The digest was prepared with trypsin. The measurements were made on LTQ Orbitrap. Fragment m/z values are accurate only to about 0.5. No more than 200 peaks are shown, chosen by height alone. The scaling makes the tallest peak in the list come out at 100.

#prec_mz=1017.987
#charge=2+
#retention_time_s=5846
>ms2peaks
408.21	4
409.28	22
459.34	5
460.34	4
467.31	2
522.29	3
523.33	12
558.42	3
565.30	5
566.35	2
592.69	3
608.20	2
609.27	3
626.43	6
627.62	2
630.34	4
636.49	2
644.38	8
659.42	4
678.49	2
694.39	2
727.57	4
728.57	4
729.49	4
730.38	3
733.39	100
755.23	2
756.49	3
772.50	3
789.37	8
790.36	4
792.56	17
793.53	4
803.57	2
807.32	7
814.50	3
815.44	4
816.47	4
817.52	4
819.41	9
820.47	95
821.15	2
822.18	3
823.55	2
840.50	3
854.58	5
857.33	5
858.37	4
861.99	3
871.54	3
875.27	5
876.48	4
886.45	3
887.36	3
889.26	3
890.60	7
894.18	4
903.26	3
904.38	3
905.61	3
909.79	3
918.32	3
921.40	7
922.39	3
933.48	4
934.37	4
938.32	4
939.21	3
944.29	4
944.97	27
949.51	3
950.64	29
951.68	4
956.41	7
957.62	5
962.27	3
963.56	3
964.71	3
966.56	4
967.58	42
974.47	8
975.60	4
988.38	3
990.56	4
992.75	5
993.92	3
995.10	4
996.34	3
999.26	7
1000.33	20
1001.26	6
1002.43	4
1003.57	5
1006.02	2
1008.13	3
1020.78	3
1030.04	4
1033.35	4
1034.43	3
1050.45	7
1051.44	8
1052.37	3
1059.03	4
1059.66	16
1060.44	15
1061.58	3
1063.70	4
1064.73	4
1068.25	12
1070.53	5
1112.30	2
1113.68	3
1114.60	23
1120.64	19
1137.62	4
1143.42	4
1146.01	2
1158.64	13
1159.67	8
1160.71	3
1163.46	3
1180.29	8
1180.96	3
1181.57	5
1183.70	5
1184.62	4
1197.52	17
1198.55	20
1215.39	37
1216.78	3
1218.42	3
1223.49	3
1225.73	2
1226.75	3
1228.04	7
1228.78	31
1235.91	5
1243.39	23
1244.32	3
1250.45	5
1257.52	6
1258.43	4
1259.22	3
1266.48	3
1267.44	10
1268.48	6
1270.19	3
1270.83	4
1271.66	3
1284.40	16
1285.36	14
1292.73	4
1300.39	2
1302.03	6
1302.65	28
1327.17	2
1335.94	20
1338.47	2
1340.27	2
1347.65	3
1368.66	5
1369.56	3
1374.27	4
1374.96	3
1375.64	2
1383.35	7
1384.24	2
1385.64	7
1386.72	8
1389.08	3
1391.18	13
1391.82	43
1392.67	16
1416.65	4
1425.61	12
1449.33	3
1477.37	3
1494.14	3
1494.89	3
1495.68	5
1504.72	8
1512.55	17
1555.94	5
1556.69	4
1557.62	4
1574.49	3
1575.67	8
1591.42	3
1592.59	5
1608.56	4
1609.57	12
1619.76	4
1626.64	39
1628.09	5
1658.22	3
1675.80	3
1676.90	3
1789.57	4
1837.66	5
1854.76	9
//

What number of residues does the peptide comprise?
Residues: 17.

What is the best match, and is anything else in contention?
ATENDIYNFFSPLNPMR(+6)
Est. probability: 0.99

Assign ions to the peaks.
409.28 is y3; 523.33 is y4; 636.49 is y5; 733.39 is y6; 820.47 is y7; 967.58 is y8; 1114.60 is y9; 1228.78 is y10; 1391.82 is y11; 1504.72 is y12; 1619.76 is y13; 644.38 is b6; 807.32 is b7; 921.40 is b8; 1068.25 is b9; 1215.39 is b10; 1302.65 is b11; 1512.55 is b13; 1626.64 is b14; 1854.76 is b16; 950.64 is y8-17; 789.37 is b7-18; 904.38 is b8-17; 1050.45 is b9-18; 1051.44 is b9-17; 1197.52 is b10-18; 1198.55 is b10-17; 1284.40 is b11-18; 1495.68 is b13-17; 922.39 is b8 iso1; 951.68 is y8-17 iso1; 1052.37 is b9-17 iso1; 1285.36 is b11-18 iso1; 1392.67 is y11 iso1

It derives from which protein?
Heterogeneous nuclear ribonucleoprotein H2 (Hnrnph2, P70333), residues 300 to 316.

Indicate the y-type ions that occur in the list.
y3, y4, y5, y6, y7, y8, y9, y10, y11, y12 and y13.

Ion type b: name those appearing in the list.
b6, b7, b8, b9, b10, b11, b13, b14 and b16.

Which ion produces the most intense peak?
m/z 733.39, ion y6, the last 6 residues (PLNPMR), charge 1+.